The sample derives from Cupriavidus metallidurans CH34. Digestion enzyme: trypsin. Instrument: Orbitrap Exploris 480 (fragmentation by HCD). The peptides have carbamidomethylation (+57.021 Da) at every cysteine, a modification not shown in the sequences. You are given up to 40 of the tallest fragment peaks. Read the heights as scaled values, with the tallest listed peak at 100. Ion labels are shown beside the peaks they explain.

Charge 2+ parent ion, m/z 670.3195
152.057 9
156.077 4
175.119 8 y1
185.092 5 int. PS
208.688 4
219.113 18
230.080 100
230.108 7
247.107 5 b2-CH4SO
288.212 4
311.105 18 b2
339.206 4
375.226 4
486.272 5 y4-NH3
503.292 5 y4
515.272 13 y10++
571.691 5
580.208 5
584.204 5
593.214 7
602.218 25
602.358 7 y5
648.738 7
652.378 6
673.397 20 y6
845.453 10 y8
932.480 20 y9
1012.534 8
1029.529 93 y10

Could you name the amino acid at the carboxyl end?
Arginine, symbol R.

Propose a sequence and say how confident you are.
YM(+15.99)PSGDAVTNIR
Certainty: 0.99

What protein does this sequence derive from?
Single-stranded DNA-binding protein (ssb1, Q1LRM5), residues 21 to 32.

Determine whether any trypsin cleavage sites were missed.
The peptide contains none.

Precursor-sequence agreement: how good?
Calculation gives m/z 670.3192, hence an error of +0.5 ppm.